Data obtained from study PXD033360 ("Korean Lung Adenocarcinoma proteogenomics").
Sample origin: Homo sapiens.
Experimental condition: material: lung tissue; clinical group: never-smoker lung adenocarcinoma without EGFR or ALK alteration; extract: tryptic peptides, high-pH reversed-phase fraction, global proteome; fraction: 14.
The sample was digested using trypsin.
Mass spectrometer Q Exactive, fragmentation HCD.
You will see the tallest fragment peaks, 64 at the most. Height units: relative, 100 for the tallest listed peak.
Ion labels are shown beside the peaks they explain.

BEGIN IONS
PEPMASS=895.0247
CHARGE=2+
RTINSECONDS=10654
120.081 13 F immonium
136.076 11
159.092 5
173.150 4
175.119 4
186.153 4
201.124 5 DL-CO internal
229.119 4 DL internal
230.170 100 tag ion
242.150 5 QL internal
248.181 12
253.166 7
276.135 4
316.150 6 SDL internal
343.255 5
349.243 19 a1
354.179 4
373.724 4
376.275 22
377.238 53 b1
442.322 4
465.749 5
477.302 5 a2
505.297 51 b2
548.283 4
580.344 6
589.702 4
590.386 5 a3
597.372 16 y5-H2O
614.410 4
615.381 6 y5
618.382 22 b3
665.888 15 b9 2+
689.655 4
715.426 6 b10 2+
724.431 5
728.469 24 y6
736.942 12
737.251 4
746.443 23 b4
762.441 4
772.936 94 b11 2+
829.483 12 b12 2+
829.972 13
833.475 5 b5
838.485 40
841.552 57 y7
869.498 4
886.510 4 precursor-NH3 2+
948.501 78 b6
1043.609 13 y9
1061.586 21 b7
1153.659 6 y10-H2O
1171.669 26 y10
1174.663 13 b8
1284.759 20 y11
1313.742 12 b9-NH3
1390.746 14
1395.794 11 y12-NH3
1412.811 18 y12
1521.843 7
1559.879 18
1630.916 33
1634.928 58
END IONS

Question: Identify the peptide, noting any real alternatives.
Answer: [TMT6plex]-FQLQSDLLRVDII
P(correct): 0.99

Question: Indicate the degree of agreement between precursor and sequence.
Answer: The mass error is 0.0 ppm, as the calculated m/z is 895.0247.